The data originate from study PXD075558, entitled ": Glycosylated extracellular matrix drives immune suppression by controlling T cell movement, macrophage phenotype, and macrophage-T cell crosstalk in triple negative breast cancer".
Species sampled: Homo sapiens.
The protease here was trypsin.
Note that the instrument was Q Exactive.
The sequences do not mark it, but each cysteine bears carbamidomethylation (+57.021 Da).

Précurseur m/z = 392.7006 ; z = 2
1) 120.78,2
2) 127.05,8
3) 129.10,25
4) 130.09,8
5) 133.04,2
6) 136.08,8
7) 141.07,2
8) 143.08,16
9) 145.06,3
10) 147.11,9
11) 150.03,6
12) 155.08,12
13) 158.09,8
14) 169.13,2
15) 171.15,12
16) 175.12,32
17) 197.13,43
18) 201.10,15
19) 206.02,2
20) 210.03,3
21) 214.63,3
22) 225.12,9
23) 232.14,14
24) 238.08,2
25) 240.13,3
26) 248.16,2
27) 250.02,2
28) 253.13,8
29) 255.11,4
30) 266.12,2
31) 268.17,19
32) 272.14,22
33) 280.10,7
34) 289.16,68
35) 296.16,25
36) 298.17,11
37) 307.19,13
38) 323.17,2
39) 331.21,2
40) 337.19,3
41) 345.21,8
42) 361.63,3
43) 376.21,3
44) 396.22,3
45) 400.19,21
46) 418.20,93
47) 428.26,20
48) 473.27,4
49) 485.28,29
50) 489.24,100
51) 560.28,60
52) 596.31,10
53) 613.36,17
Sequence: [-17.0265]-QLAAENR, firm
Mods: cyclisation to pyroglutamate on the N-terminus
Precursor mass error: -1.1 ppm
Bonds covered: 6 of 6
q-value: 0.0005
From protein: Myosin-9 (MYH9, P35579)
Protein positions: 861-867
Taxon: Homo sapiens
Neutral mass: 783.387 Da
Labelled peaks:
1) 120.78,2 "n/a"
2) 127.05,8 "n/a"
3) 129.10,25 "n/a"
4) 130.09,8 "n/a"
5) 133.04,2 "n/a"
6) 136.08,8 "n/a"
7) 141.07,2 "n/a"
8) 143.08,16 "internal AA"
9) 145.06,3 "n/a"
10) 147.11,9 "n/a"
11) 150.03,6 "n/a"
12) 155.08,12 "n/a"
13) 158.09,8 "y1-NH3"
14) 169.13,2 "n/a"
15) 171.15,12 "n/a"
16) 175.12,32 "y1"
17) 197.13,43 "a2"
18) 201.10,15 "n/a"
19) 206.02,2 "n/a"
20) 210.03,3 "n/a"
21) 214.63,3 "n/a"
22) 225.12,9 "b2"
23) 232.14,14 "n/a"
24) 238.08,2 "n/a"
25) 240.13,3 "n/a"
26) 248.16,2 "n/a"
27) 250.02,2 "n/a"
28) 253.13,8 "n/a"
29) 255.11,4 "n/a"
30) 266.12,2 "n/a"
31) 268.17,19 "a3"
32) 272.14,22 "y2-NH3"
33) 280.10,7 "n/a"
34) 289.16,68 "y2"
35) 296.16,25 "b3"
36) 298.17,11 "n/a"
37) 307.19,13 "n/a"
38) 323.17,2 "n/a"
39) 331.21,2 "n/a"
40) 337.19,3 "y6++"
41) 345.21,8 "n/a"
42) 361.63,3 "n/a"
43) 376.21,3 "n/a"
44) 396.22,3 "n/a"
45) 400.19,21 "y3-H2O"
46) 418.20,93 "y3"
47) 428.26,20 "n/a"
48) 473.27,4 "n/a"
49) 485.28,29 "n/a"
50) 489.24,100 "y4"
51) 560.28,60 "y5"
52) 596.31,10 "n/a"
53) 613.36,17 "n/a"